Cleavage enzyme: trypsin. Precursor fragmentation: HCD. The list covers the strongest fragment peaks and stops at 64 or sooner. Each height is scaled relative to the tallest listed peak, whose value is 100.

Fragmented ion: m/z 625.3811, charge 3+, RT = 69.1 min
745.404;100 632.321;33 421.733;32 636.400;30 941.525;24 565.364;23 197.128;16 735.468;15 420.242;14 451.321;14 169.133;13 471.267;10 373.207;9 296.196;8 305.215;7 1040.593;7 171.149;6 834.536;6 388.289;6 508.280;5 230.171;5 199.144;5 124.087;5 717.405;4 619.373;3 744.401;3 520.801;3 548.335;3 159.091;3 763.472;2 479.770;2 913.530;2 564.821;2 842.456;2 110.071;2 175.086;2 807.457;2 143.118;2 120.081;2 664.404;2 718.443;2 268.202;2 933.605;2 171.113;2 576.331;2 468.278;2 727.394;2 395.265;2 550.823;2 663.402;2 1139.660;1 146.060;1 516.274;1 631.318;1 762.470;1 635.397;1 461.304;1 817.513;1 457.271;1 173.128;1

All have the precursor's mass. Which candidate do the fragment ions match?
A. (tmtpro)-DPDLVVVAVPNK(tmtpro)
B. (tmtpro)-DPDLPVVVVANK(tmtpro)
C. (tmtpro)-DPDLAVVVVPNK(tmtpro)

Selected: B, (tmtpro)-DPDLPVVVVANK(tmtpro). Match counts for b and y ions: 5 for A, 13 for B and 5 for C.

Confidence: secure
Marked peaks:
143.118 → int(VA-CO)
169.133 → int(PV-CO)
171.113 → int(VA)
171.149 → int(VV-CO)
197.128 → int(PV)
199.144 → int(VV)
296.196 → int(PVV)
305.215 → cleaved tag
395.265 → int(PVVV)
420.242 → b1
451.321 → y1
548.335 → y2-NH3
565.364 → y2
619.373 → precursor-H2O+++
632.321 → b3
636.400 → y3
717.405 → a4
718.443 → y4-NH3
727.394 → b4-H2O
735.468 → y4
745.404 → b4
817.513 → y5-NH3
834.536 → y5
842.456 → b5
913.530 → a6
933.605 → y6
941.525 → b6
1040.593 → b7
1139.660 → b8